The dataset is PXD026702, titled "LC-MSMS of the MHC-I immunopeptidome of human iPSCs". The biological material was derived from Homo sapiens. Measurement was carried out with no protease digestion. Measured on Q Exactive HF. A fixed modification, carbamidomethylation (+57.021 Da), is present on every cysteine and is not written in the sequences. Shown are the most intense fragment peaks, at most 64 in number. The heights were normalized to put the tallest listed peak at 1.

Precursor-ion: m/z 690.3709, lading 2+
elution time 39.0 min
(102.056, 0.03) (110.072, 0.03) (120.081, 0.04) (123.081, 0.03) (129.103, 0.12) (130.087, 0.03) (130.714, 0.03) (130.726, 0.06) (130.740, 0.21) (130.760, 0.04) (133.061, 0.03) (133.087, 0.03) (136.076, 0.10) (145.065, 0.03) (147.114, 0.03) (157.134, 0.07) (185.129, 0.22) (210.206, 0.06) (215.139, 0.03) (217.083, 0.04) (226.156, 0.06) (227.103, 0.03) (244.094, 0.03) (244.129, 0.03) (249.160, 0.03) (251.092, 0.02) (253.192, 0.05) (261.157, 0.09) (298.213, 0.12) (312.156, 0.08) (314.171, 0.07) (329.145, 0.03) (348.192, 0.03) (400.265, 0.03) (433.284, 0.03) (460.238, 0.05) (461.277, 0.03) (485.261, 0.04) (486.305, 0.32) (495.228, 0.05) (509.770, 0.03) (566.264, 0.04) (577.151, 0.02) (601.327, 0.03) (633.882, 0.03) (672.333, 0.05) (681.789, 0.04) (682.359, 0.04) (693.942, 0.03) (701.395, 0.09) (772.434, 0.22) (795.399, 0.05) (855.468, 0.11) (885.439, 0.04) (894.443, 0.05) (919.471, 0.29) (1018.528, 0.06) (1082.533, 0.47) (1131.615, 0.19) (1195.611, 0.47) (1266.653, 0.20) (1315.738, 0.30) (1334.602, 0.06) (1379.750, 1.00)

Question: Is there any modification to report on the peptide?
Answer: Yes, record oxidation on M5.

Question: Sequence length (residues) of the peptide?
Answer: It contains 12 residues.

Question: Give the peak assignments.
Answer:
147.114	y1 +K
261.157	y2 +N
486.305	y4 +PK
701.395	y6 +SQ
772.434	y7 +A
919.471	y8 +M(+15.99)
460.238	y8(2+)
1082.533	y9 +Y
1195.611	y10 +L
1266.653	y11 +A
185.129	b2 +IA
298.213	b3 +L
461.277	b4 +Y
894.443	b8
129.103	y1-H2O
130.087	y1-NH3
244.129	y2-NH3
855.468	y8-CH4SO
1018.528	y9-CH4SO
1131.615	y10-CH4SO
157.134	a2
433.284	a4
226.156	internal PK
348.192	internal ALY
495.228	internal ALYM(+15.99)
136.076	imm Y

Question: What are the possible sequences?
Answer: IALYM(+15.99)ASQPKNK
Chance of being right: 99%

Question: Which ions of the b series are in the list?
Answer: b2, b3, b4 and b8.

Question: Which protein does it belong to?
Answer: Cytochrome c oxidase subunit 7A2-like, mitochondrial (COX7A2L, O14548), residues 103 to 114.

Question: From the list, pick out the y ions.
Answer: y1, y2, y4, y6, y7, y8, y9, y10 and y11.